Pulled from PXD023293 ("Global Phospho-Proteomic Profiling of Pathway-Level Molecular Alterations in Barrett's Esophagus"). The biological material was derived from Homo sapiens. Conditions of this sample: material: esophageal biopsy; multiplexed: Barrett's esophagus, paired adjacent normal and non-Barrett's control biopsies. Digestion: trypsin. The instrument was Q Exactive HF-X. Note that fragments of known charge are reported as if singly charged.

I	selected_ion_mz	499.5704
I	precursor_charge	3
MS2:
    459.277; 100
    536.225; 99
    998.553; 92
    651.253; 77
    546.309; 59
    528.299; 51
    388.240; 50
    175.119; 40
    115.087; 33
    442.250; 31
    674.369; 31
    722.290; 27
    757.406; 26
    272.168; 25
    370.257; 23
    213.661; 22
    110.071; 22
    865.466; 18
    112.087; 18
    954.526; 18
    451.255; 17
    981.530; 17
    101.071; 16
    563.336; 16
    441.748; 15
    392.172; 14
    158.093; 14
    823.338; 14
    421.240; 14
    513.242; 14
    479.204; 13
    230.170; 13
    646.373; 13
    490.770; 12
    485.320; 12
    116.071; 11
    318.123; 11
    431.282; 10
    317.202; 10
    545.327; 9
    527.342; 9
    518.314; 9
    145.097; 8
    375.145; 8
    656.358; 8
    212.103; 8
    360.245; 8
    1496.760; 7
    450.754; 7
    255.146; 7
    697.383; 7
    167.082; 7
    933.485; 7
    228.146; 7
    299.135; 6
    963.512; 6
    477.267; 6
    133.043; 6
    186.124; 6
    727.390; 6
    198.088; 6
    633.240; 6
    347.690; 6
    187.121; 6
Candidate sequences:
1. [+229.1629]-SAASQTADGSGC[+57.0215]R, 99%
Modifications: a TMT 6/10/11-plex tag on the N-terminus and carbamidomethylation on C12
Molecular formula: C54[13C]4H98N19[15N]O24S
Precursor mass error: +0.4 ppm
Share of listed intensity explained: 58%
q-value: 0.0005
From protein: Rap guanine nucleotide exchange factor 1 (RAPGEF1, Q13905)
Residues: 463-475
Taxon: Homo sapiens
Observed mass: 1495.689 Da
Labelled peaks:
  101.071 imm(Q)
  112.087 imm(R-NH3)
  133.043 imm(C(cam))
  158.093 y1-NH3+
  175.119 y1+
  230.170 tag ion
  317.202 b1+
  318.123 y2-NH3+
  360.245 a2+
  375.145 y3-NH3+
  388.240 b2+
  392.172 y3+
  431.282 a3+
  459.277 b3+
  479.204 y4+
  518.314 a4+
  528.299 b4-H2O+
  536.225 y5+
  546.309 b4+
  633.240 y6-H2O+
  646.373 a5+
  651.253 y6+
  656.358 b5-H2O+
  674.369 b5+
  722.290 y7+
  757.406 b6-H2O+
  823.338 y8+